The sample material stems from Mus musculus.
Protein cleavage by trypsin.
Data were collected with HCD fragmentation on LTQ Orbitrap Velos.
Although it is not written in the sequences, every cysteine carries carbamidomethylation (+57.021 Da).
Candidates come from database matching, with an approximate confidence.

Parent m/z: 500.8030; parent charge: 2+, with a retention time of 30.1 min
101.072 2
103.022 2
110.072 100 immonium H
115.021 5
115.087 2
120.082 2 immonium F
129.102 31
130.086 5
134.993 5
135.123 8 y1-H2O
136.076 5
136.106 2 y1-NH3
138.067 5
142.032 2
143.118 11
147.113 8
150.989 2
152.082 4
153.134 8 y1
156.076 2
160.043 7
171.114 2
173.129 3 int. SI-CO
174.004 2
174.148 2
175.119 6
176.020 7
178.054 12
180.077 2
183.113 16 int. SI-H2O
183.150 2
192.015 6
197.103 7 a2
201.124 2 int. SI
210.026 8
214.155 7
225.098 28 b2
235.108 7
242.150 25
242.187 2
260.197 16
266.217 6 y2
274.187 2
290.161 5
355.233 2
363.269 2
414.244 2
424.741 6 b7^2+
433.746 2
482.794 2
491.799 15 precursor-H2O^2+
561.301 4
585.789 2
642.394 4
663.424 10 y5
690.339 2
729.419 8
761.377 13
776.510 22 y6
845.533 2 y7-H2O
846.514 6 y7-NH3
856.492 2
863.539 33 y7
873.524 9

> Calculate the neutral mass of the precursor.
999.591 Da [(m/z − 1.00728) × 2].

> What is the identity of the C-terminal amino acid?
Lysine, i.e. K.

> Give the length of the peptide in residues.
The peptide has 8 residues.

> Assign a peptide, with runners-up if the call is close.
HSIHFIIK(+6) - 90%

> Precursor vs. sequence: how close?
The calculated m/z comes out at 500.8053, for an error of -4.7 ppm.